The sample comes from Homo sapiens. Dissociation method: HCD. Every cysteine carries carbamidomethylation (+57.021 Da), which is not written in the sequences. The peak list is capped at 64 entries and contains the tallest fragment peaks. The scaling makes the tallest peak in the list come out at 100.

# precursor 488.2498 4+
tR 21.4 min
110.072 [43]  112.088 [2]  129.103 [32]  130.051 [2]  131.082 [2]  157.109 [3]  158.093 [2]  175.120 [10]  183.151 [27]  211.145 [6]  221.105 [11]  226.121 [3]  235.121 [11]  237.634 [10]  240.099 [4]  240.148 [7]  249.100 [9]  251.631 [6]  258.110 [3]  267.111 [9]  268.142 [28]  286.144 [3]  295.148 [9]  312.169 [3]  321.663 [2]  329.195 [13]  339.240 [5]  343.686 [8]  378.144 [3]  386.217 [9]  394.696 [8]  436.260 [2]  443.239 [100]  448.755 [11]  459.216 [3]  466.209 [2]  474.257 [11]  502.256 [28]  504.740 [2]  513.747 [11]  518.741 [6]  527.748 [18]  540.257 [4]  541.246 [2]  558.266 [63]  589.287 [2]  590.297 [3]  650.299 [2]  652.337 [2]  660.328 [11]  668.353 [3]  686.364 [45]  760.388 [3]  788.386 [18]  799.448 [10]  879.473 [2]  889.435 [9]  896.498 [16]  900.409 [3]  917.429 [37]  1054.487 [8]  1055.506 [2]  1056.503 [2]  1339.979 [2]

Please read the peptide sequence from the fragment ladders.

Neutral precursor mass: 1948.970 Da, from m/z 488.2498 at charge 4+.

From a start of water plus a proton (19.018), the y ions read from the C-terminal end:
y1 175.120: +156.102 = R
y3 329.195: +154.075 = tentatively G + P, order unknown
y4 386.217: +57.022 = G
y5 443.239: +57.022 = G
y6 558.266: +115.027 = D
y7 686.364: +128.098 = K
y8 799.448: +113.084 = L/I
y9 896.498: +97.050 = P
What remains between the final y ion and the whole peptide (MH+)? 1053.48 = an unresolved gap

Series: b; read from: N-terminus; start: a proton (1.007):
b ion 268.142: +267.135 = an unresolved gap
b ion 502.256: +234.114 = tentatively A + Y, or F + S, or H + P, order unknown
b ion 589.287: +87.031 = S
b ion 660.328: +71.041 = A
b ion 788.386: +128.058 = Q
b ion 917.429: +129.043 = E
b ion 1054.487: +137.058 = H

Putting the steps together: {267.135}{234.114}SAQEHPLKDGG{154.075}R. This is not a full sequence. L stands for leucine or isoleucine, which have the same mass.

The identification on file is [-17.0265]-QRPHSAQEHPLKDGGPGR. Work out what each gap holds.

[-17.0265]-QR weighs 267.133, for the gap of 267.135.
PH weighs 234.112, for the gap of 234.114.
PG weighs 154.074, for the gap of 154.075.
Calculated mass 1948.962 Da; observed 1948.970 Da.

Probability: 0.99
Annotation:
110.072: imm H
112.088: imm R-NH3
157.109: y1-H2O
158.093: y1-NH3
175.120: y1
183.151: internal PL-CO
211.145: internal PL
235.121: internal PH
240.099: internal QE-H2O
240.148: a2
249.100: internal EH-H2O
251.631: b4 2+
258.110: internal QE
267.111: internal EH
268.142: b2
286.144: b5-H2O 2+
295.148: b5 2+
312.169: y3-NH3
321.663: b6-H2O 2+
329.195: y3
339.240: internal PLK
343.686: y7 2+
386.217: y4
394.696: b7 2+
443.239: y5
448.755: y9 2+
459.216: b8 2+
466.209: internal AQEH
474.257: a4
502.256: b4
518.741: b9-H2O 2+
527.748: b9 2+
540.257: y6-H2O
541.246: y6-NH3
558.266: y6
589.287: b5
660.328: b6
668.353: y7-H2O
686.364: y7
760.388: a7
788.386: b7
799.448: y8
879.473: y9-NH3
889.435: a8
896.498: y9
900.409: b8-NH3
917.429: b8
1054.487: b9